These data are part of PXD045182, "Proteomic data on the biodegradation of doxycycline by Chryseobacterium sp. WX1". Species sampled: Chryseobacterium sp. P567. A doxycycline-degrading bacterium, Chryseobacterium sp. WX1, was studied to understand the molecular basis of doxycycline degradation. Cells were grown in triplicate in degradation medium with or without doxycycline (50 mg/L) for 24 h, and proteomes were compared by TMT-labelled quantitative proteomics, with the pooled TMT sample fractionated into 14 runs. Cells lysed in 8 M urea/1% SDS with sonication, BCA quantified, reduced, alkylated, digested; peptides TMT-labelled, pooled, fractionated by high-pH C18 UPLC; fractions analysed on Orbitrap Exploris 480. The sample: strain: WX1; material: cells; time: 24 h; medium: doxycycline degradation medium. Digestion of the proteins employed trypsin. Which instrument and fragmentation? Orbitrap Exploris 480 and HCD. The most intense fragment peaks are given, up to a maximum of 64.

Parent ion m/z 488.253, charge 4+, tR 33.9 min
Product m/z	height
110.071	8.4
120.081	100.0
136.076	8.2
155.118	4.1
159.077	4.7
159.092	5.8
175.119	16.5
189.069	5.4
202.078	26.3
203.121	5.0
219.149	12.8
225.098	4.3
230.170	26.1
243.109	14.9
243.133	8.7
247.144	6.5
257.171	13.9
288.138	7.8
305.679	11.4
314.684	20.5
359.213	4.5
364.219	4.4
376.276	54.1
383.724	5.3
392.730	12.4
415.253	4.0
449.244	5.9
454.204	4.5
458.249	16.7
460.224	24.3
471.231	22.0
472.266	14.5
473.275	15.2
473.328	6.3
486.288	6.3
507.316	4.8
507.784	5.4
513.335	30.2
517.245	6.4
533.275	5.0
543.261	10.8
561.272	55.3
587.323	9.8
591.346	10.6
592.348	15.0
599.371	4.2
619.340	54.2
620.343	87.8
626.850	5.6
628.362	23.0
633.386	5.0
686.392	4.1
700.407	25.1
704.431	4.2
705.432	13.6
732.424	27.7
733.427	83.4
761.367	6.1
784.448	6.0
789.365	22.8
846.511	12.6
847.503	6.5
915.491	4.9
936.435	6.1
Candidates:
1. [+229.1629]-DDTPMFVMGVN[+0.9840]HK[+229.1629]: 99%
Modifications: a TMT 6/10/11-plex tag on the N-terminus, deamidation on N11 and a TMT 6/10/11-plex tag on K13
Formula: C80[13C]8H138N18[15N]2O25S2
Monoisotopic mass: 1948.9793 Da
Share of listed intensity explained: 43%
Backbone bonds with an ion: 10 of 12
Precursor neutral mass: 1948.983 Da
Residues the ladder does not order: D1-D2, P4-M5
What each peak is: immonium H (110.071), immonium F (120.081), intact tag (230.170), y2++ (257.171), internal-VMG (288.138), y3++ (314.684), y4++ (364.219), y1 (376.276), y5++ (392.730), y6++ (458.249), b2 (460.224), y7++ (507.784), y2 (513.335), a3 (533.275), b3-H2O (543.261), b3 (561.272), y3 (628.362), a5 (761.367), y5 (784.448), b5 (789.365), y6 (915.491), b6 (936.435)